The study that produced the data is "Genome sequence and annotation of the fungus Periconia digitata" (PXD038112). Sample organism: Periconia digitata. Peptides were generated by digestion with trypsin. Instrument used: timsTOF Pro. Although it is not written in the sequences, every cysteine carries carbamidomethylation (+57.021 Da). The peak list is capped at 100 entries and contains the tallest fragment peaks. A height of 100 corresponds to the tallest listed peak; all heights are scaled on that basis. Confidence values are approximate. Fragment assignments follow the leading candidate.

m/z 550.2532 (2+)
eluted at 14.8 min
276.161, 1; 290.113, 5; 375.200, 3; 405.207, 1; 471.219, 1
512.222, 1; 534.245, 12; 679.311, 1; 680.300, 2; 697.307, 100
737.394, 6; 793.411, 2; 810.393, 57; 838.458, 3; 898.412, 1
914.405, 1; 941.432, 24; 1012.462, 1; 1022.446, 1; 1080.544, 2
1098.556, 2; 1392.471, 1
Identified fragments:
276.161 y2
405.207 y3
534.245 y4
697.307 y5
810.393 y6
941.432 y7
471.219 y7^2+
1012.462 y8
290.113 b3
Best hit: SAMIYEETR (confidence 99%)
Modifications: none | Molecular formula: C46H74N12O17S | Cleavages seen: 7 of 8 | Protein: Histone H4 (PDIGIT_LOCUS14321, A0A9W4UFF2) | Protein positions: 48-56 | Precursor neutral mass: 1098.492 Da | Peptide ends: one end was not made by the enzyme